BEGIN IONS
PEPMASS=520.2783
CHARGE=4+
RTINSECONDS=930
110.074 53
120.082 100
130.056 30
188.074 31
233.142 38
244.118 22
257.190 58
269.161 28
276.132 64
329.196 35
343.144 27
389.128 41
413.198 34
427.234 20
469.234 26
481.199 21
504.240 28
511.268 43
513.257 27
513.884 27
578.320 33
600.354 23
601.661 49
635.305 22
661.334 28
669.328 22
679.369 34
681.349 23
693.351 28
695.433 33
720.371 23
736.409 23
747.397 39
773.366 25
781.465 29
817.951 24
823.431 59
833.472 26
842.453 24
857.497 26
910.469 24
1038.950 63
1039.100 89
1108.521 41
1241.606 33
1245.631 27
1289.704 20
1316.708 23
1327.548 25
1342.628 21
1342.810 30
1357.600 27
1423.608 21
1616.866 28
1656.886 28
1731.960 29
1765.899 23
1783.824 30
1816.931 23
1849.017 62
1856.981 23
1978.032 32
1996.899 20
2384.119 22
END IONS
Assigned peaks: {"y5": 661.33, "y9": 1108.52, "y10": 1245.63, "y12^2": 736.41, "y13^2": 817.95, "y14": 1731.96, "b2": 276.13, "b6": 720.37, "b7": 833.47, "b10^2": 578.32, "b15^3": 601.66, "y13-18": 1616.87, "b14-18": 1656.89, "imm(H)": 110.07, "imm(F)": 120.08}
Assignment: FQAPYLLHGKYVKEQEQ - 99%
PTMs: none
Precursor error: +10.0 ppm
Bonds covered: 10 of 16
Protein match: MICOS complex subunit MIC10 (MICOS10, Q5TGZ0)
Taxon: Homo sapiens
Neutral mass: 2077.084 Da
Order taken from the database: F1-Q2, G9-K10, Y11-V12, K13-Q15, E16-Q17

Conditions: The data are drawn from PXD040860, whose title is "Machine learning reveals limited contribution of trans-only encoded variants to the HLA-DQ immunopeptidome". Source organism: Homo sapiens. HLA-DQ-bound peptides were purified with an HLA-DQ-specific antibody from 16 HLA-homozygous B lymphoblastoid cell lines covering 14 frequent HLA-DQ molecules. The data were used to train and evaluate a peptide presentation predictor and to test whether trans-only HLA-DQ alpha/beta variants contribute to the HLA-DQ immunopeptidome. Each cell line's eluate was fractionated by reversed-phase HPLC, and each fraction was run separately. Experimental condition: run type: fraction series; strain: IHW09063; material: HLA-homozygous B lymphoblastoid cells; medium: RPMI with 15% fetal bovine serum and sodium pyruvate; extract: HLA-DQ-bound peptides (SPVL3 antibody affinity eluate); fraction: RP-HPLC fraction 20. The peptides were measured without protease digestion. MS instrument: TripleTOF 5600.